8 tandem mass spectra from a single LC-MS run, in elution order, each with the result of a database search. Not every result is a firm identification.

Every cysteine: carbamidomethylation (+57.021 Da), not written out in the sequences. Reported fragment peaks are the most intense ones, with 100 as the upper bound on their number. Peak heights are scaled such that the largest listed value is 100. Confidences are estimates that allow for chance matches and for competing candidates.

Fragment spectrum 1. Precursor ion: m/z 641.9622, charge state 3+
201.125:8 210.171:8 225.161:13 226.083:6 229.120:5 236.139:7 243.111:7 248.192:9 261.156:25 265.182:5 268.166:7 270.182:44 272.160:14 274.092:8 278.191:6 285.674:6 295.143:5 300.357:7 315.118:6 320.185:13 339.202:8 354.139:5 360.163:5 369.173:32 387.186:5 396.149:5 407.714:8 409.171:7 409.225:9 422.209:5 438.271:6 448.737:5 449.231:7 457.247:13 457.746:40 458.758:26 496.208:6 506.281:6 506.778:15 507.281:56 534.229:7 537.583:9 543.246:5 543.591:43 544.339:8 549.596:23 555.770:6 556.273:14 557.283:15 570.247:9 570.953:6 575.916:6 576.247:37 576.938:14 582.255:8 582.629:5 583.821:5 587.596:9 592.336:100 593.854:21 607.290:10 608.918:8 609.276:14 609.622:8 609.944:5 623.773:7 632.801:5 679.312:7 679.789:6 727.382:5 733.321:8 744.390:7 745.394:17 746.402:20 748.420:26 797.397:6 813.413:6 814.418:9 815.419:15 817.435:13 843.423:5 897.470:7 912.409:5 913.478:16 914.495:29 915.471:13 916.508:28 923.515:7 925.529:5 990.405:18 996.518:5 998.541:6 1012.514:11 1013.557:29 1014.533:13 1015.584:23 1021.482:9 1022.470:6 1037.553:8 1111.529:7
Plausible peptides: unknown
Measured neutral mass: 1922.865 Da

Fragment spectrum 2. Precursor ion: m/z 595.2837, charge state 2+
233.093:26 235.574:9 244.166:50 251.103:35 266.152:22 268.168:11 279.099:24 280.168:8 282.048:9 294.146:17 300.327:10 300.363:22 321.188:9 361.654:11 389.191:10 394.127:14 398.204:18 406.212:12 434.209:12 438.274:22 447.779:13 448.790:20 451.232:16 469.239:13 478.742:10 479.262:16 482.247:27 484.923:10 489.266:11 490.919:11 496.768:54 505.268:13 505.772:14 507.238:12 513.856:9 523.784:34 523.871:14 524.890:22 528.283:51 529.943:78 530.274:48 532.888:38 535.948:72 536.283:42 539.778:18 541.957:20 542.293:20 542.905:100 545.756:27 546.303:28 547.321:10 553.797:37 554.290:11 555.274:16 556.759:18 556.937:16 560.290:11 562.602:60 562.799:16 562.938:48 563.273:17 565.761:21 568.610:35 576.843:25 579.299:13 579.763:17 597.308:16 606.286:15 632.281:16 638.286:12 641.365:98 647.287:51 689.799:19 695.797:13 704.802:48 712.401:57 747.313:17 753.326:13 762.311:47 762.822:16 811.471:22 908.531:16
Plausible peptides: unknown
Measured neutral mass: 1188.553 Da

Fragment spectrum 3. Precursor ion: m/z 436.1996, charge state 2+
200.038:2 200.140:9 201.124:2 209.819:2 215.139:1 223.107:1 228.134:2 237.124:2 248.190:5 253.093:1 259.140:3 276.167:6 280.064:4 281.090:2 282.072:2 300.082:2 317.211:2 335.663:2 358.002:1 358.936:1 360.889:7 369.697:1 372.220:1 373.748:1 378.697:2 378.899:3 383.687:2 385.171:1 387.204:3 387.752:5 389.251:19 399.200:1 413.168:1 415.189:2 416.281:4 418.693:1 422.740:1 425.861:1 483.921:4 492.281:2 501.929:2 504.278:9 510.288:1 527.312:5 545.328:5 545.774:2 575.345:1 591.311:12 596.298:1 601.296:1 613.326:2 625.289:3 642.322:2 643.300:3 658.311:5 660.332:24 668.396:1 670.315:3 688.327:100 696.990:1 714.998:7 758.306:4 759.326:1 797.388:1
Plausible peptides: {"LS[Phospho]SDLTR": 0.85, "IS[Phospho]SDLTR": 0.05}
Molecular formula: C32H59N10O16P; Precursor error: -0.2 ppm; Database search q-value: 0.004; Measured neutral mass: 870.385 Da
Peaks accounted for (best match): 253.093 a2, 259.140 y2-NH3, 276.167 y2, 281.090 b2, 372.220 y3-NH3, 385.171 b4-H3PO4, 389.251 y3, 504.278 y4, 591.311 y5, 660.332 y6-H3PO4, 758.306 y6

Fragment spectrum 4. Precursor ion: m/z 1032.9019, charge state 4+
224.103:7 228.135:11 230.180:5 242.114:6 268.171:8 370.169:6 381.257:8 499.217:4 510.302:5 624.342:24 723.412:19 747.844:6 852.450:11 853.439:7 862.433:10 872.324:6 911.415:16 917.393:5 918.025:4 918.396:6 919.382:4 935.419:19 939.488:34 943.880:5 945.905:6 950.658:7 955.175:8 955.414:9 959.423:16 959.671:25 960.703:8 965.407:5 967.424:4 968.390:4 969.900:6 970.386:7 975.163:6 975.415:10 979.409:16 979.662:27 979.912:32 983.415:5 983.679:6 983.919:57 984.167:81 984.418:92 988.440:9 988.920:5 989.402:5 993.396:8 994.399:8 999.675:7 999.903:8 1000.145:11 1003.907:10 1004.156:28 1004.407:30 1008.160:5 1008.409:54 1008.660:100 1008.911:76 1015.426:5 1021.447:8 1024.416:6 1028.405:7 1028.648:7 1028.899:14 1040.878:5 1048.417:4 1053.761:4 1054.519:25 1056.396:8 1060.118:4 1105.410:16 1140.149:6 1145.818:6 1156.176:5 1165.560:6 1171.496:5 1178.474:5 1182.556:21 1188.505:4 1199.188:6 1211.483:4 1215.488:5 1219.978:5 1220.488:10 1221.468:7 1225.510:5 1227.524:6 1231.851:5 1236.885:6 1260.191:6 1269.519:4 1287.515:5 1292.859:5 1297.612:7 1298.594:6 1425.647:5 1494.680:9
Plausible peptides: not identified
Measured neutral mass: 4127.578 Da

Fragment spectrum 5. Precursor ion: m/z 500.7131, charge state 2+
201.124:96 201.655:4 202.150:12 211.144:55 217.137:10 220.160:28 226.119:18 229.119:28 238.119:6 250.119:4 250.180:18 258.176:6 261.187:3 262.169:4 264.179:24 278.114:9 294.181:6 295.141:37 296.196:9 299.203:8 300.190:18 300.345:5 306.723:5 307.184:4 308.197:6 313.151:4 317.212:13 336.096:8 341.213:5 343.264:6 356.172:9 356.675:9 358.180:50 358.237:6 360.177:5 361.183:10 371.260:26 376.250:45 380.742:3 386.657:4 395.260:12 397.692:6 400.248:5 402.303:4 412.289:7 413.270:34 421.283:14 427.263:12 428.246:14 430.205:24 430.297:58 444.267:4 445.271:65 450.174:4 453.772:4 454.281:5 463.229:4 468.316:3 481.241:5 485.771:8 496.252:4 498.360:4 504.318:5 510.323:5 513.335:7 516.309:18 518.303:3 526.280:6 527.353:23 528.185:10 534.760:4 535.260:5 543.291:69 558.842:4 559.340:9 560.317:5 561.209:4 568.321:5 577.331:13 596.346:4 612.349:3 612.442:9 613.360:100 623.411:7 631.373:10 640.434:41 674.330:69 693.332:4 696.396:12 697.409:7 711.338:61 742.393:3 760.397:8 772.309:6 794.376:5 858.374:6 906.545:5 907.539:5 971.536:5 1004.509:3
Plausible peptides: {"DLMLS[Phospho]GER": 0.55, "something else": 0.45}
Measured neutral mass: 999.412 Da
Peaks accounted for: 201.124 a2, 229.119 b2, 361.183 y3, 386.657 y6 2+, 430.205 y4-H3PO4, 528.185 y4, 543.291 y5-H3PO4, 674.330 y6-H3PO4, 772.309 y6

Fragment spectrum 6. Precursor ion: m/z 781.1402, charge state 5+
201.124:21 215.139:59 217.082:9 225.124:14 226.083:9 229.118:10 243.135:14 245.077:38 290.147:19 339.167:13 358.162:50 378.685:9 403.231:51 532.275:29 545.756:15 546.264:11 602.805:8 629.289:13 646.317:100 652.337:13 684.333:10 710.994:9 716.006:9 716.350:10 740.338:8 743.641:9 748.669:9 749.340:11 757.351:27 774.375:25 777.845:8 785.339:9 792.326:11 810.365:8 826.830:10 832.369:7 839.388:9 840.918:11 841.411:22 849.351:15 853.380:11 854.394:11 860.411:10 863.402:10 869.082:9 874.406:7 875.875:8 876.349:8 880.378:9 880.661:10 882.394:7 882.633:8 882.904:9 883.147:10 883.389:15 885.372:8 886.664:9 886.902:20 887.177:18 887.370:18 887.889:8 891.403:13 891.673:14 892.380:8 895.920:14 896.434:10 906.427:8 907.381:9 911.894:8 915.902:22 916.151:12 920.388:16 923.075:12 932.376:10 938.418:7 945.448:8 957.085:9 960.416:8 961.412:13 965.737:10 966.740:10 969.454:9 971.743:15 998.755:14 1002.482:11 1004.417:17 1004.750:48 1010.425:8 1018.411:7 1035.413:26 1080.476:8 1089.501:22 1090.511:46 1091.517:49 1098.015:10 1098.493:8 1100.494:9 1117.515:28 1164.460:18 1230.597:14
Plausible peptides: {"ELNSNHDGADETS[Phospho]EKEQQEAIEHIDEVQNEIDR": 0.55, "ELNSNHDGADET[Phospho]SEKEQQEAIEHIDEVQNEIDR": 0.20, "ELNS[Phospho]NHDGADETSEKEQQEAIEHIDEVQNEIDR": 0.10}
Measured neutral mass: 3900.665 Da
Peaks accounted for (best match): 215.139 a2, 225.124 b2-H2O, 243.135 b2, 290.147 y2, 339.167 b3-H2O, 358.162 internal-IDE, 378.685 y6-H2O 2+, 403.231 y3, 532.275 y4, 629.289 y5-NH3, 646.317 y5, 684.333 y11 2+, 740.338 y12-NH3 2+, 757.351 y6-NH3, 774.375 y6, 792.326 b7-H2O, 840.918 y14 2+, 849.351 b8-H2O, 896.434 y15-H2O 2+, 920.388 b9-H2O, 1002.482 y8, 1010.425 b26 3+, 1035.413 b10-H2O, 1089.501 y18-NH3 2+, 1098.015 y18 2+, 1100.494 y9-NH3, 1117.515 y9, 1164.460 b11-H2O, 1230.597 y10

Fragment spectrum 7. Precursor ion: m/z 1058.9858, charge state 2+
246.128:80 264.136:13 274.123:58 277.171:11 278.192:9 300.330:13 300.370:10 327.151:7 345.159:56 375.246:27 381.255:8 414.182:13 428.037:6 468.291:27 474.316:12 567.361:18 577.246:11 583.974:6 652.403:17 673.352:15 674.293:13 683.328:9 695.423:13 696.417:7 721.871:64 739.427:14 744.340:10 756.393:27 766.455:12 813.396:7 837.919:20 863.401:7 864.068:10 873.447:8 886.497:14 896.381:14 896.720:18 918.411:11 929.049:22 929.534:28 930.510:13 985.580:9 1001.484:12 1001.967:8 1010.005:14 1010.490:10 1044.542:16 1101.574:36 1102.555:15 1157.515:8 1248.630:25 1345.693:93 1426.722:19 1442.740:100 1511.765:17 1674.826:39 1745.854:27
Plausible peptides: unidentified
Measured neutral mass: 2115.957 Da

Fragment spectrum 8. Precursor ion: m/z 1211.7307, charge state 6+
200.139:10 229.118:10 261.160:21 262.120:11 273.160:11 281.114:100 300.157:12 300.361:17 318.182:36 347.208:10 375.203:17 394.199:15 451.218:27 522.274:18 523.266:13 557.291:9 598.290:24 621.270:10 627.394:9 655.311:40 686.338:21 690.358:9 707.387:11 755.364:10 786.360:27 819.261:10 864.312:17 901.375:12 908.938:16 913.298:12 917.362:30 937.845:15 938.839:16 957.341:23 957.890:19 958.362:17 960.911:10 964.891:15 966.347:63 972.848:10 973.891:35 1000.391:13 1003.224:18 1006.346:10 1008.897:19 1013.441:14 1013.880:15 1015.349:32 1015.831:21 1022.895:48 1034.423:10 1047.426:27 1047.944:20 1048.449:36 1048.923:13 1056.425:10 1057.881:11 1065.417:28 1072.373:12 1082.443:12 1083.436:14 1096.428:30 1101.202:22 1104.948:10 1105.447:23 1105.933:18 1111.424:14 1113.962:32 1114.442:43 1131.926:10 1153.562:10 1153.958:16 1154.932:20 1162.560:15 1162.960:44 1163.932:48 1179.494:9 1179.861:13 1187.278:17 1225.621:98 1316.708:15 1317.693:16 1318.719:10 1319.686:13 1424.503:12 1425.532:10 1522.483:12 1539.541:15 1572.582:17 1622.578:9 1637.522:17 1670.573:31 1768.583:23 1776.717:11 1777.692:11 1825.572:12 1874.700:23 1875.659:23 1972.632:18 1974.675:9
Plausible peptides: not identified
Measured neutral mass: 7264.341 Da

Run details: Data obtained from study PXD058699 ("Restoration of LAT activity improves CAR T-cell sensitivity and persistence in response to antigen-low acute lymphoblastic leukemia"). Sample from Homo sapiens. Sample conditions: strain: Jurkat (CD22BBz CAR clone) co-incubated with NALM6; material: cells; time: 15 min co-incubation; extract: phosphopeptides (TiO2 and Fe-NTA enrichment); fraction: high pH fraction 6. Proteins were subjected to digestion with trypsin. Mass spectrometer Q Exactive HF-X, fragmentation HCD.